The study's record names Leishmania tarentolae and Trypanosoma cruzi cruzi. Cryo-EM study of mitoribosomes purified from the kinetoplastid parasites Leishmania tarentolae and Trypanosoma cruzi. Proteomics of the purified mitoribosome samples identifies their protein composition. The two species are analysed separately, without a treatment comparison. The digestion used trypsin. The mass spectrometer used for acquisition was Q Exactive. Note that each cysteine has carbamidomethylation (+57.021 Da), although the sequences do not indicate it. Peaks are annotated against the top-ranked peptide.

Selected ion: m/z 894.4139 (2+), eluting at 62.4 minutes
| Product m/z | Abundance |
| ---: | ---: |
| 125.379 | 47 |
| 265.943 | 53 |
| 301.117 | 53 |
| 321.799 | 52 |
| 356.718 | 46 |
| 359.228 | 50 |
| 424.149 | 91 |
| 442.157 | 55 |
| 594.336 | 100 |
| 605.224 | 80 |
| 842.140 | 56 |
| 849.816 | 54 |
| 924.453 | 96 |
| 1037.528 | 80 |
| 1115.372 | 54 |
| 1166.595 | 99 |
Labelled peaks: y4 (594.336) | y7 (924.453) | y8 (1037.528) | y9 (1166.595) | b3 (301.117) | b5-NH3 (442.157) | b6-NH3 (605.224)
Suggested sequence: QGDSAYELNTDQRYK
Chance of being right: 90%
Not ruled out: n/a
Calculated monoisotopic mass: 1786.8122 Da
Mass error: +0.6 ppm
Intensity explained: 53%
Backbone bonds with an ion: 5 of 14
Residues whose order the peaks leave open: Q1-D3, S4-Y6, N9-D11, Q12-K15